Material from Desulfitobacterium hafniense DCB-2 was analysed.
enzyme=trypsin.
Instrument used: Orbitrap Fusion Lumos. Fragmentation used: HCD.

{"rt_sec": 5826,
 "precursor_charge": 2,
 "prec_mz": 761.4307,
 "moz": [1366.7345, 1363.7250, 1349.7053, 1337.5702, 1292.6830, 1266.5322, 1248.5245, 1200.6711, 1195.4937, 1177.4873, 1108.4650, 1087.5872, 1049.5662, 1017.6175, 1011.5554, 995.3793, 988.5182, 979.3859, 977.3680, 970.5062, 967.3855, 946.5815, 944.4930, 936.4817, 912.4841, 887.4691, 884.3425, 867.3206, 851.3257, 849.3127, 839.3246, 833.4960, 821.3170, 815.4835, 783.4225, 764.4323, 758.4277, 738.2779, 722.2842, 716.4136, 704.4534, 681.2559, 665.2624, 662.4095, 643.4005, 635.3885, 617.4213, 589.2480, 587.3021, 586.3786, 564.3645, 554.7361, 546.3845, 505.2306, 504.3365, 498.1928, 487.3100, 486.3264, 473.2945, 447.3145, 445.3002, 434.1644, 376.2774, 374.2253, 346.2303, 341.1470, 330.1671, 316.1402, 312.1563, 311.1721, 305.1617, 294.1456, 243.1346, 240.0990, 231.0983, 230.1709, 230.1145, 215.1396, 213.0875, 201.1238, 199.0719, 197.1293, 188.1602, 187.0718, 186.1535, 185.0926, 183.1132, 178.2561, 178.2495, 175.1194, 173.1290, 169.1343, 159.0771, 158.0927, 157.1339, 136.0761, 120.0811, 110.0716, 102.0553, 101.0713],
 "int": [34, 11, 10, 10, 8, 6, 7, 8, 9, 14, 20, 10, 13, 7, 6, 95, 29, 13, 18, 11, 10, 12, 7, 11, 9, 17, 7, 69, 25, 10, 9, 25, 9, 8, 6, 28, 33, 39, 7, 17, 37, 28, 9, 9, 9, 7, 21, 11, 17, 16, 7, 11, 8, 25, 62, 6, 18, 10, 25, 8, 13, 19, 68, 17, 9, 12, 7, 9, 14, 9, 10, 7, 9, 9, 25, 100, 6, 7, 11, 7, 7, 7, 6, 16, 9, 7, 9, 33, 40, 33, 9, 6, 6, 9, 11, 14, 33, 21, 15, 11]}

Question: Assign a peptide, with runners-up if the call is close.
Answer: [TMT6plex]-GSVLGDETVLFR - 99%

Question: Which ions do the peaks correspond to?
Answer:
m/z 102.0553: E immonium
m/z 120.0811: F immonium
m/z 158.0927: y1-17
m/z 175.1194: y1
m/z 230.1709: tag ion
m/z 305.1617: y2-17
m/z 312.1563: int(ETV-18)
m/z 330.1671: int(ETV)
m/z 346.2303: a2
m/z 374.2253: b2
m/z 445.3002: a3
m/z 473.2945: b3
m/z 586.3786: b4
m/z 635.3885: y5
m/z 643.4005: b5
m/z 758.4277: b6
m/z 764.4323: y6
m/z 887.4691: b7
m/z 936.4817: y8
m/z 970.5062: b8-18
m/z 988.5182: b8
m/z 1049.5662: y9
m/z 1087.5872: b9
m/z 1200.6711: b10

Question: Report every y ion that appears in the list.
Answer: y1, y5, y6, y8 and y9.

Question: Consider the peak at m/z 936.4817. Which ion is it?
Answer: At m/z 936.4817 the ion is y8, which denotes the last 8 residues (GDETVLFR), charge 1+.